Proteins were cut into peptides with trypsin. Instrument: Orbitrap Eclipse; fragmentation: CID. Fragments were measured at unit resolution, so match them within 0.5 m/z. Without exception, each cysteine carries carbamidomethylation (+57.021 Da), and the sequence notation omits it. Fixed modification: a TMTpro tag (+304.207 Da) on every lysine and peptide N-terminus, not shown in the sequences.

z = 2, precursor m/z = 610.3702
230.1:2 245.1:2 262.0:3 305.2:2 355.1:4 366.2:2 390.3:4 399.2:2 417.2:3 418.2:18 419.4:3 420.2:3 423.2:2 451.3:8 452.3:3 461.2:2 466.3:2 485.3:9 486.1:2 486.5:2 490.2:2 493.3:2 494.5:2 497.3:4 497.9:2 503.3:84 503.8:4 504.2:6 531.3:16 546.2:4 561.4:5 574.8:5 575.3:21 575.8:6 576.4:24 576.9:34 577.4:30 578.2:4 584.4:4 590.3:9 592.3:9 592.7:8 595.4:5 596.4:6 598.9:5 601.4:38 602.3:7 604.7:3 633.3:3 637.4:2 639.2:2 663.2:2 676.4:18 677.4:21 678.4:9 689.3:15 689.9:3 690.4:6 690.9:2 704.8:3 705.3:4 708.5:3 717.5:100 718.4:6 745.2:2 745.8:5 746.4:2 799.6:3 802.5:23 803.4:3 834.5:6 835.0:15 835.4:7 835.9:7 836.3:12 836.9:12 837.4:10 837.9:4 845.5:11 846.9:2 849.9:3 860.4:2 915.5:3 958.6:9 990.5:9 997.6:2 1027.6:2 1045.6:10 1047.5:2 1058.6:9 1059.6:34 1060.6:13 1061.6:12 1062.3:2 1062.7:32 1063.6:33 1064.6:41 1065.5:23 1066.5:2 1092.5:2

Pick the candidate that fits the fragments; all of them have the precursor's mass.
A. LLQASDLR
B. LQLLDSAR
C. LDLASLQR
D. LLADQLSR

LLADQLSR, candidate D.

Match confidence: firm
Annotated peaks: [(503.3, "y4"), (689.3, "y6"), (802.5, "y7"), (418.2, "b1"), (531.3, "b2"), (717.5, "b4"), (845.5, "b5"), (958.6, "b6"), (1045.6, "b7"), (485.3, "y4-H2O"), (584.4, "b3-H2O"), (1027.6, "b7-H2O"), (390.3, "a1"), (601.4, "precursor-H2O++"), (419.4, "b1 isotope"), (486.1, "y4-H2O isotope"), (718.4, "b4 isotope"), (803.4, "y7 isotope")]